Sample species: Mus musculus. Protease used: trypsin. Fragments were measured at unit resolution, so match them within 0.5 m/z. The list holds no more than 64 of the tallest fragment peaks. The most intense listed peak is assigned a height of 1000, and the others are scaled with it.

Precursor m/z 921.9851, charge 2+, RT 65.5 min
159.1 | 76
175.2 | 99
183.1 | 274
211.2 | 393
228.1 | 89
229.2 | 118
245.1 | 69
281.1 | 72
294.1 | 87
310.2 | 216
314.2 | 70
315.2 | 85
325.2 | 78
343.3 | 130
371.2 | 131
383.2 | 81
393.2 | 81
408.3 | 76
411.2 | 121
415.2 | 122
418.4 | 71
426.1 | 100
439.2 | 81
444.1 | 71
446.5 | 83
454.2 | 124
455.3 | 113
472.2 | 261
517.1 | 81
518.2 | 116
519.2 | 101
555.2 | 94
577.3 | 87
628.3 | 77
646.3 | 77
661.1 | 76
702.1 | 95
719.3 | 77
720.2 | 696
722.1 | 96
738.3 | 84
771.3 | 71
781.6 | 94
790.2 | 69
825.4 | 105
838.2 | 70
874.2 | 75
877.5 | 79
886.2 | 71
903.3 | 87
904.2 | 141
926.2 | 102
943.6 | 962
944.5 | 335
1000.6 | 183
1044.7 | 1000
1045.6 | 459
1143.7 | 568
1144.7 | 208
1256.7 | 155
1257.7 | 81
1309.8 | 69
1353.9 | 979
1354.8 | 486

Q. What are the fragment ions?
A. y9 at 1044.7 | y12 at 1353.9 | y8 at 943.6 | y10 at 1143.7 | y12 isotope at 1354.8 | y9 isotope at 1045.6 | y8 isotope at 944.5 | b5-H2O at 472.2 | y10 isotope at 1144.7 | y11 at 1256.7 | b4-H2O at 371.2 | y1 at 175.2 | b2-NH3 at 228.1 | y11 isotope at 1257.7 | y5-H2O at 628.3 | y5 at 646.3 | b3-H2O at 314.2 | b2 at 245.1

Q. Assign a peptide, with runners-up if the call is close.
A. EDSGTPLVTPSLLQMVR, 99%